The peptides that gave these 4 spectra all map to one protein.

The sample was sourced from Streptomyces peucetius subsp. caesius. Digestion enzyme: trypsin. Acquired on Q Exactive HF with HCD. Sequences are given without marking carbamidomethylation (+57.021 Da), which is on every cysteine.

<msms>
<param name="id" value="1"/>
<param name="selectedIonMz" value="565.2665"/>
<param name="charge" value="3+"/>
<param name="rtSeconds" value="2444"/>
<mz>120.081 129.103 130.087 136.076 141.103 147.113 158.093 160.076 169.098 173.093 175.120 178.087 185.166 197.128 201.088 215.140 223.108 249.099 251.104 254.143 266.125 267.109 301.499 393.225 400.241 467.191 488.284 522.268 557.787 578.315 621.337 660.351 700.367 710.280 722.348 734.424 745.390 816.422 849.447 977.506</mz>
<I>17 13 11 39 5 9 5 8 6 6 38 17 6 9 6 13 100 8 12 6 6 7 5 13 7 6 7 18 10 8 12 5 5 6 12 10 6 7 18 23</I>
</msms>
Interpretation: SYAEEHQDLVEAFR (prob. 0.99)
Fragment annotation:
immonium F	120.081
immonium Y	136.076
y1-NH3+	158.093
int(AE-CO)	173.093
y1+	175.120
int(AE)	201.088
a2+	223.108
int(EH-H2O)	249.099
b2+	251.104
int(HQ)	266.125
int(EH)	267.109
y3+	393.225
int(AEEH)	467.191
y4+	522.268
y9++	557.787
y5+	621.337
y12++	722.348
y6+	734.424
y7+	849.447
y8+	977.506

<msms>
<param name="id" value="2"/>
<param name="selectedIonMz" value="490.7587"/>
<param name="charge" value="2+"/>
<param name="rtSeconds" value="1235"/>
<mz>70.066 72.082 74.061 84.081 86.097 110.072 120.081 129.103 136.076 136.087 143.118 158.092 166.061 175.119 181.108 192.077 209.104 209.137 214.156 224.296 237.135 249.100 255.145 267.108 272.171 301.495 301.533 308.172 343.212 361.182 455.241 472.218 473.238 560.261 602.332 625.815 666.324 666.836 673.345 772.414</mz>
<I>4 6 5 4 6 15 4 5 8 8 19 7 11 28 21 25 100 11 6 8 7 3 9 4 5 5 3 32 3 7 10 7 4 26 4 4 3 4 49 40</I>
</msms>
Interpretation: AHVLGCAPR (prob. 0.99)
Fragment annotation:
immonium P	70.066
immonium V	72.082
immonium L/I	86.097
immonium H	110.072
y1-NH3+	158.092
y1+	175.119
a2+	181.108
b2+	209.104
int(HV)	237.135
y2-NH3+	255.145
y2+	272.171
b3+	308.172
y3+	343.212
y8++	455.241
y5+	560.261
y6+	673.345
y7+	772.414

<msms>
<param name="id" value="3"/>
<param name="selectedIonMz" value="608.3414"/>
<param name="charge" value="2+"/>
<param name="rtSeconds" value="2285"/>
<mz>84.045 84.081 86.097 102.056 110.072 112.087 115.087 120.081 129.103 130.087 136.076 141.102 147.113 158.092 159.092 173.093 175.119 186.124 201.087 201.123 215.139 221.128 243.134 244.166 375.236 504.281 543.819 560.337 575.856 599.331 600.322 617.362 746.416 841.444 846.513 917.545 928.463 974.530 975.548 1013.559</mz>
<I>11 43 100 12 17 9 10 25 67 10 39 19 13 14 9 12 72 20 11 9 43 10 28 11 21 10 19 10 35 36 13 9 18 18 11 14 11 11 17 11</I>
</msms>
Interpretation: EALRELESLR (prob. 0.99)
Fragment annotation:
immonium E-H2O	84.045
immonium L/I	86.097
a1+	102.056
immonium R-NH3	112.087
y1-NH3+	158.092
a2+	173.093
y1+	175.119
b2+	201.087
int(SL)	201.123
int(EL-CO)	215.139
int(EL)	243.134
y3+	375.236
y4+	504.281
y9++	543.819
parent-H2O++	599.331
y5+	617.362
b7+	841.444

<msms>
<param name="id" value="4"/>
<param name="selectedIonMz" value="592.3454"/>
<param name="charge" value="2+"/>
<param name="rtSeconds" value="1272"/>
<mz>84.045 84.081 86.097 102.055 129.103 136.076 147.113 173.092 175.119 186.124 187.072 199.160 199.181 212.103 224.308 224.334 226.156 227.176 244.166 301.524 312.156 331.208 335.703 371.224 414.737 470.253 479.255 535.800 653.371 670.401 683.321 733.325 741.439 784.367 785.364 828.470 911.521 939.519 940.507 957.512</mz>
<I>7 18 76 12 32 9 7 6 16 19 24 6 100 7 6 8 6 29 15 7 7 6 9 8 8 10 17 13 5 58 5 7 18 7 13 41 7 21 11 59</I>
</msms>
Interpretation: LIESAPNKGVR (prob. 0.99)
Fragment annotation:
immonium E-H2O	84.045
immonium K-NH3	84.081
immonium L/I	86.097
immonium E	102.055
y1+	175.119
int(KG)	186.124
a2+	199.181
int(PN)	212.103
b2+	227.176
y3+	331.208
y6++	335.703
y7++	371.224
y8++	414.737
y9-H2O++	470.253
y9++	479.255
y10++	535.800
y6-NH3+	653.371
y6+	670.401
y7+	741.439
y8+	828.470
y9+	957.512

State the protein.
GntR family transcriptional regulator (OGH68_09595, A0ABY6I414).

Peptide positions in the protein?
EALRELESLR (50-59), LIESAPNKGVR (60-70), SYAEEHQDLVEAFR (173-186), AHVLGCAPR (198-206).

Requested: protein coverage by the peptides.
44 of 208 residues; coverage 21%.